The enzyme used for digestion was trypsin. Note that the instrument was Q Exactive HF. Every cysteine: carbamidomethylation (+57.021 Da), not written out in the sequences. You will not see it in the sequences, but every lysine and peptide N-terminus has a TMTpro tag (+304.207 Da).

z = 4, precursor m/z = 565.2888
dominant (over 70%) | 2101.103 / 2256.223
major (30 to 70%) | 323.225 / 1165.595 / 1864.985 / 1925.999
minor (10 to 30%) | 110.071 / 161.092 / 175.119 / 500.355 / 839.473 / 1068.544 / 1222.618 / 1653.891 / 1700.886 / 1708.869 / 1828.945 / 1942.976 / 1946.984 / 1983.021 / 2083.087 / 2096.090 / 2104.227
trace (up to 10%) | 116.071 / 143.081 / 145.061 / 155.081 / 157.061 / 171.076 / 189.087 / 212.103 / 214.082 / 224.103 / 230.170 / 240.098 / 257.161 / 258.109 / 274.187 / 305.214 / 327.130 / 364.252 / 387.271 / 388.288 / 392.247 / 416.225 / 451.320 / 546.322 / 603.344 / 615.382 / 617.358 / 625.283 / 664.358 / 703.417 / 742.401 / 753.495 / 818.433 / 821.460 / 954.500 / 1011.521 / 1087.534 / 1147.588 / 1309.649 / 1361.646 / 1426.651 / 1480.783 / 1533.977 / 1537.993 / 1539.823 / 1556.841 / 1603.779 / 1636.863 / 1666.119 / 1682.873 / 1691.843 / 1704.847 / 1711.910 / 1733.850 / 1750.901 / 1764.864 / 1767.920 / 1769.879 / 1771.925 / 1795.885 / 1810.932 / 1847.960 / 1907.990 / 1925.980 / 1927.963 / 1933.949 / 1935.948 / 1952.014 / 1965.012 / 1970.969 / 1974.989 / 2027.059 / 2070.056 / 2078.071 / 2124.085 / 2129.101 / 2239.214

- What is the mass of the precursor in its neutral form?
  It is 2257.126 Da, since (m/z − 1.00728) × 4 gives that value.

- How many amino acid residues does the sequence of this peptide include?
  21 residues in total.

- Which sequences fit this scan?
  TSSGPGASSGPGGDHSDLIVR
Match probability: 98%

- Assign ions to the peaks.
  imm H (110.071), y_1 (175.119), y_2-NH3 (257.161), y_2 (274.187), cleaved tag (305.214), y_3 (387.271), y_4 (500.355), y_5 (615.382), y_7-H2O (821.460), y_7 (839.473), y_8 (954.500), y_9 (1011.521), y_10 (1068.544), y_11-H2O (1147.588), y_11 (1165.595), y_12 (1222.618), y_13 (1309.649), y_17-H2O (1603.779)